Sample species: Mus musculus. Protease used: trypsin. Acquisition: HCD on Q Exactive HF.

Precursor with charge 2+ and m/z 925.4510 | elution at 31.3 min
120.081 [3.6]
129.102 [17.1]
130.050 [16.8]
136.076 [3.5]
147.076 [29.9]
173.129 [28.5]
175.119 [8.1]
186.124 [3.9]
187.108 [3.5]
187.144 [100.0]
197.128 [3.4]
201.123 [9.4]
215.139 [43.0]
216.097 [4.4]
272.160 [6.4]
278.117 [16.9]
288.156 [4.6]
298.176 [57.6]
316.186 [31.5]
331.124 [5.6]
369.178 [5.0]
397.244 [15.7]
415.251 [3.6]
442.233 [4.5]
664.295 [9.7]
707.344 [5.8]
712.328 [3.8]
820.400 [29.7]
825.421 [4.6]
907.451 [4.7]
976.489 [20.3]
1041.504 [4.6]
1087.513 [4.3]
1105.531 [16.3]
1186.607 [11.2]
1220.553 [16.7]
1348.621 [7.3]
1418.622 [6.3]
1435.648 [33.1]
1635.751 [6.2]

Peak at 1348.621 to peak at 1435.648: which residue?
The residue matching the gap of 87.027 is serine (S), residue mass 87.032.

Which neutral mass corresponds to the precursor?
First m/z − 1.00728, then × 2: 1848.887 Da.

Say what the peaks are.
y1 +Q at 147.076, y2 +M at 278.117, y6 at 664.295, y7 +R at 820.400, y9 +GV at 976.489, y10 +E at 1105.531, y11 +D at 1220.553, y12 +Q at 1348.621, y13 +S at 1435.648, y15 +TV at 1635.751, b2 +TI at 215.139, b3 +T at 316.186, b4 +V at 415.251, b11 at 1186.607, y1-NH3 at 130.050, y10-H2O at 1087.513, y13-NH3 at 1418.622, b2-H2O at 197.128, b3-H2O at 298.176, b4-H2O at 397.244, a2 at 187.144, TV-CO internal at 173.129, VS internal at 187.108, TV internal at 201.123, SQ internal at 216.097, TVS internal at 288.156, SQD internal at 331.124

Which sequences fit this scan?
TITVSQDEGVRPSTTMQ, very high

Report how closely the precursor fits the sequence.
Compared with the calculated m/z (925.4516), the error amounts to -0.7 ppm.

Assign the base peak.
m/z 187.144 = a2; the first 2 residues (TI), charge 1+, minus CO.

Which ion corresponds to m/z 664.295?
m/z 664.295 represents y6, namely the last 6 residues (PSTTMQ), charge 1+.